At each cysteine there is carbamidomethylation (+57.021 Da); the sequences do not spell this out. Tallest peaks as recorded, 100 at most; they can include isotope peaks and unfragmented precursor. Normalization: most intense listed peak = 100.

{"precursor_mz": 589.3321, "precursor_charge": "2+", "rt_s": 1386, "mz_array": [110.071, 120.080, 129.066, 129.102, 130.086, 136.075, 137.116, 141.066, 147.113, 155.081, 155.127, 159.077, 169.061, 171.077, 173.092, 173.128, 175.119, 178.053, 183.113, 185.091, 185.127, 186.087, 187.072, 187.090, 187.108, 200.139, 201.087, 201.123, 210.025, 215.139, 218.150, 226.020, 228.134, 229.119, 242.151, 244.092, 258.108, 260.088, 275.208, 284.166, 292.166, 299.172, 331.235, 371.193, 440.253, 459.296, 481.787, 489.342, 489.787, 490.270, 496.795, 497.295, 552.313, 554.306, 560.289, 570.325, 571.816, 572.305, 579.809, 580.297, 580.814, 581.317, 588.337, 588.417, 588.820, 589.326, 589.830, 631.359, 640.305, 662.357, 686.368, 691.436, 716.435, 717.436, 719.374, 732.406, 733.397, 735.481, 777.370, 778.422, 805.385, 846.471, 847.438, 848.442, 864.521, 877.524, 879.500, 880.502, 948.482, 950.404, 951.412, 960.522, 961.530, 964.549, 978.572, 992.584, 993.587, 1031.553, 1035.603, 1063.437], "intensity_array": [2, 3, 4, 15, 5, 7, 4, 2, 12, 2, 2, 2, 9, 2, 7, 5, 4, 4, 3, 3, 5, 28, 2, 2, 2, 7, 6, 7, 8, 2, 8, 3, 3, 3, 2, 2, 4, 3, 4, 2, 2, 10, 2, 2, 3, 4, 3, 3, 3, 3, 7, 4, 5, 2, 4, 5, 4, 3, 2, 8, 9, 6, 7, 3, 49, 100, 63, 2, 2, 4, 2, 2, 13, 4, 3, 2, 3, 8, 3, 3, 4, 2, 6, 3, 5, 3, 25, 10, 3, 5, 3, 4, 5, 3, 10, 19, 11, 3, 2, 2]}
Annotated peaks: y1 at 147.113, y2 at 218.150, y3 at 331.235, y4 at 459.296, y6 at 716.435, y7 at 879.500, y7^2 at 440.253, y8 at 992.584, y8^2 at 496.795, b2 at 186.087, b3 at 299.172, b6 at 719.374, b7 at 847.438, b8 at 960.522, b9 at 1031.553, y1-H2O at 129.102, y1-NH3 at 130.086, y2-H2O at 200.139, y2-NH3 at 201.123, y5-H2O at 570.325, y9-NH3^2 at 552.313, b2-NH3 at 169.061, p-NH3^2 at 580.814, internal LA at 185.127, internal QL at 242.151, internal EQ at 258.108, internal YK at 292.166, internal EQL at 371.193, immonium Y at 136.075, b2 iso1 at 187.090, y8^2 iso1 at 497.295, p-NH3^2 iso1 at 581.317, y6 iso1 at 717.436, b7 iso1 at 848.442, y7 iso1 at 880.502, b8 iso1 at 961.530, y8 iso1 at 993.587
Peptide: GQLYKEQLAK
Confidence: 0.99
Alternative assignments: nothing close
Monoisotopic mass: 1176.6503 Da | Error: -0.5 ppm | Bonds covered: 7 of 9 | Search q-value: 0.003 | Source protein: Myosin-9 (MYH9, P35579) | Residues: 647-656 | Termini: one end was not made by the enzyme | Order taken from the database: G1-Q2, K5-E6

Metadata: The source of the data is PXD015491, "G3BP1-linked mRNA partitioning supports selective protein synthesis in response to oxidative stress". organism=Homo sapiens. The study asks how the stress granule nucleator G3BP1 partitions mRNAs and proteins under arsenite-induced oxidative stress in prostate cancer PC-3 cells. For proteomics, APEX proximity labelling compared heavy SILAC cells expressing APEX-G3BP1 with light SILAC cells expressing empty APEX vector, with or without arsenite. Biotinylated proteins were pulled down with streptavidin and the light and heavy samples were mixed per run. Sample details: strain: PC-3; material: cells; extract: streptavidin pull-down of APEX-biotinylated proteins; silac mix: light empty-vector APEX control and heavy APEX-G3BP1. Peptides were generated by digestion with trypsin. Acquisition details: instrument Orbitrap Fusion Lumos, fragmentation HCD.